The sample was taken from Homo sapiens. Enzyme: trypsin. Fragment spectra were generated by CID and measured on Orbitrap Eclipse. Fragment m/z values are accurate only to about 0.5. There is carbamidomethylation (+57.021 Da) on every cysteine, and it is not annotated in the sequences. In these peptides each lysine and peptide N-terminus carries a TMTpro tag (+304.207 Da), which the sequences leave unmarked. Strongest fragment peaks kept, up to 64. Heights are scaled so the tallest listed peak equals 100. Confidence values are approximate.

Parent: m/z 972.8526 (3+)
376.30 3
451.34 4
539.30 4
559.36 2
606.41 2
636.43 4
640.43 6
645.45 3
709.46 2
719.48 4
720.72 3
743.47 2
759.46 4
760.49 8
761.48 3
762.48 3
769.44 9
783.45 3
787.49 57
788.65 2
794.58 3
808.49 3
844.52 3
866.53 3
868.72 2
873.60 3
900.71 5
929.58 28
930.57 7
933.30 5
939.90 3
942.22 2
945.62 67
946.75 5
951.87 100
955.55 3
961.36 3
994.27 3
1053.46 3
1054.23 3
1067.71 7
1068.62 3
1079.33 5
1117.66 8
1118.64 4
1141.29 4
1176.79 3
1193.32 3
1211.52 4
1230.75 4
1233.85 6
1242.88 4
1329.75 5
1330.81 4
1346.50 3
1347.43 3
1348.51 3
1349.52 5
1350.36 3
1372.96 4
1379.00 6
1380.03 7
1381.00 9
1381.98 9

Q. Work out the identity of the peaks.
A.
451.34,y1
636.43,y3
783.45,y4
794.58,y11(2+)
900.71,y13(2+)
1193.32,y18(2+)
645.45,b3
760.49,b4
873.60,b5
1117.66,b7
1230.75,b8
1329.75,b9
1141.29,b17(2+)
1176.79,b18(2+)
743.47,b4-17
761.48,b4 iso1
1118.64,b7 iso1
1330.81,b9 iso1

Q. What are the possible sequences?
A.
1. QVLDLEDLVFTQGSHFM(ox)ANK [0.99]

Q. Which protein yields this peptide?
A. U5 small nuclear ribonucleoprotein 200 kDa helicase (SNRNP200, O75643), residues 407 to 426.

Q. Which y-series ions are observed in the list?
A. y1, y3, y4, y11, y13 and y18.

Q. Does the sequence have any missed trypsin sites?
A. Zero missed sites.

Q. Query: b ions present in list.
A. b3, b4, b5, b7, b8, b9, b17 and b18.